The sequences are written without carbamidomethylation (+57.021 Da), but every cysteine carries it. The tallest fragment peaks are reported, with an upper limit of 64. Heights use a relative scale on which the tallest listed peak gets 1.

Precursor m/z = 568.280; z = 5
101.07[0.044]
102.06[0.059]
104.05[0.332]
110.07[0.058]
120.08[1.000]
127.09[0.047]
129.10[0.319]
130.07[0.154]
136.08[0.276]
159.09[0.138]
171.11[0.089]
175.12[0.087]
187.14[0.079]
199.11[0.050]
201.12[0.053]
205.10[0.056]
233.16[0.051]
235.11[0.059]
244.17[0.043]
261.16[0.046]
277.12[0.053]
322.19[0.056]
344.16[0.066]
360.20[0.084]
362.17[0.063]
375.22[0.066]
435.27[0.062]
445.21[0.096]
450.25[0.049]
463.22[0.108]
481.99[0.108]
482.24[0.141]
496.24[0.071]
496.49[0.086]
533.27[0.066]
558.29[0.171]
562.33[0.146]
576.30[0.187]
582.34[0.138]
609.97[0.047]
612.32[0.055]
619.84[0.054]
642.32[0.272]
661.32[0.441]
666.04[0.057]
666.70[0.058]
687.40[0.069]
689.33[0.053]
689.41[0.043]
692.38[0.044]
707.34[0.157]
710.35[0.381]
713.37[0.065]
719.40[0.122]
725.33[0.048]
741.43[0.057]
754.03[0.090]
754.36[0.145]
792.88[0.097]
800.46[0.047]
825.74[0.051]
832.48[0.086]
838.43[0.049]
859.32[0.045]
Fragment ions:
175.12,y1
322.19,y2
435.27,y3
582.34,y4
719.40,y5
360.20,y5 2+
832.48,y6
562.33,y8 2+
375.22,y8 3+
619.84,y9 2+
792.88,y12 2+
609.97,y14 3+
642.32,y15 3+
661.32,y16 3+
710.35,y17 3+
754.03,y18 3+
838.43,b7-H2O
205.10,int(FG)
233.16,int(FI-CO)
261.16,int(FI)
102.06,imm(E)
104.05,imm(M)
110.07,imm(H)
120.08,imm(F)
136.08,imm(Y)
754.36,y18 3+ isotope
Candidates, best first:
1. TSYIIMFGPDKCGEDYKLHFIFR	confident
Mods: only the fixed ones; Explained intensity: 57%; Backbone bonds with an ion: 14 of 22; From protein: Calmegin (CLGN, O14967); Taxon: Homo sapiens; Stretches of unproven order: T1-I5, D10-K11, C12-E14, Y16-K17

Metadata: The biological source of the sample is Homo sapiens. Sample details: extract: K-GG peptide immunoprecipitation; dose: 15 mg protein input. The protein sample was treated with trypsin for digestion. These are HCD spectra.